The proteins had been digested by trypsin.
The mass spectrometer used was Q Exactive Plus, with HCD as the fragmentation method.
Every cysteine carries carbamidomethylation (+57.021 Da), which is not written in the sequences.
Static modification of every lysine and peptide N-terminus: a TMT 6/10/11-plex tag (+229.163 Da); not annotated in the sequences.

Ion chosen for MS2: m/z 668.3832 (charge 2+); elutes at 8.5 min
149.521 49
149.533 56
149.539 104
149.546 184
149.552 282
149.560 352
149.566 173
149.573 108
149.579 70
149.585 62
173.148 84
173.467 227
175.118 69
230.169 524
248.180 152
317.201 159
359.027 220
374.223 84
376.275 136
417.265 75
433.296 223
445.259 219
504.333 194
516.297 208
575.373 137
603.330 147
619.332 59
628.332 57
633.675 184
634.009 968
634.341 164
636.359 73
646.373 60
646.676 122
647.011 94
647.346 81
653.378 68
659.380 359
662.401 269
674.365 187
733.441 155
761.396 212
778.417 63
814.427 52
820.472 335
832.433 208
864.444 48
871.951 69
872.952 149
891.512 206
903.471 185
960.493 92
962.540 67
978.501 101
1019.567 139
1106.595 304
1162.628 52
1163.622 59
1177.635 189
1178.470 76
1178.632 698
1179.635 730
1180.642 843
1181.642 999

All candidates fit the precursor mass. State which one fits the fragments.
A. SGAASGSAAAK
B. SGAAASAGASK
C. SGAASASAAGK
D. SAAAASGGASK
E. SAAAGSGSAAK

Answer: C, SGAASASAAGK. b and y ions that find a matching peak: 12 for A, 12 for B, 20 for C, 4 for D and 6 for E.

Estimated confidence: high, 99%
Identified fragments:
230.17	cleaved tag
317.20	b1
374.22	b2
376.28	y1
417.27	a3
433.30	y2
445.26	b3
504.33	y3
516.30	b4
575.37	y4
603.33	b5
646.37	a6
659.38	precursor-H2O^2
662.40	y5
674.37	b6
733.44	y6
761.40	b7
814.43	b8-H2O
820.47	y7
832.43	b8
891.51	y8
903.47	b9
960.49	b10
962.54	y9
1019.57	y10